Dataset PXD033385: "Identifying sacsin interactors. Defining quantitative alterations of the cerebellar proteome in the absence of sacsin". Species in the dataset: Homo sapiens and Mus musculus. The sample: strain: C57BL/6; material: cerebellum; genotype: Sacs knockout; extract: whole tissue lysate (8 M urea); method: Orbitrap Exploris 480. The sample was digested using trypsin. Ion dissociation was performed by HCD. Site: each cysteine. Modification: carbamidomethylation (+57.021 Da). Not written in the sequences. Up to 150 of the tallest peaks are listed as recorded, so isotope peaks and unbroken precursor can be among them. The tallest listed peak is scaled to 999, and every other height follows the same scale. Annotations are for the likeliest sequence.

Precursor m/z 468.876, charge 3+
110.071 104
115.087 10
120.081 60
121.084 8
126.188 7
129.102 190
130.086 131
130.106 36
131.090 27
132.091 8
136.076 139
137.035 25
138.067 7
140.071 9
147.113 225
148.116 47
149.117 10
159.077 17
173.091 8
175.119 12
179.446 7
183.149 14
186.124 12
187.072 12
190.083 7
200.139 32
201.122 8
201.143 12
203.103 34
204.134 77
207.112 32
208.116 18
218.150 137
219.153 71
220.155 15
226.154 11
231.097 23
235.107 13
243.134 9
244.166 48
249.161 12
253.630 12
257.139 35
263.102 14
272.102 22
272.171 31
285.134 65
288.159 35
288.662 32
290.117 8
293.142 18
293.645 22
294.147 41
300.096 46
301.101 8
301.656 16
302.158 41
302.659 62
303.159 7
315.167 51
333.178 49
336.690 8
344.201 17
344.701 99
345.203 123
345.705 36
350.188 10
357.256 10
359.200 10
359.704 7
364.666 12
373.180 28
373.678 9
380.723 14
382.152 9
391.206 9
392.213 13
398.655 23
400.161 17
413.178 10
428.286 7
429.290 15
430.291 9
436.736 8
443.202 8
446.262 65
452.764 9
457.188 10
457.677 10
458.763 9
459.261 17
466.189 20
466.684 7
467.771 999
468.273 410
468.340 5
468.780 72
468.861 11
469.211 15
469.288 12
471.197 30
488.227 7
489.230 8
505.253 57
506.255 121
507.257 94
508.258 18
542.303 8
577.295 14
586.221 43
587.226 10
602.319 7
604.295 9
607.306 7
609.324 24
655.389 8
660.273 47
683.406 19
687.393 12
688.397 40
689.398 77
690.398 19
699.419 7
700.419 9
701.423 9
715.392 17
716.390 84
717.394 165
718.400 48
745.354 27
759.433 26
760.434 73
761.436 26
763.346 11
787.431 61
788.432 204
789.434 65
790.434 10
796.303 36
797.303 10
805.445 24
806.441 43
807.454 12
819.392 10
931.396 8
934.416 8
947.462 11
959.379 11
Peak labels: none made
Ranked matches: unassigned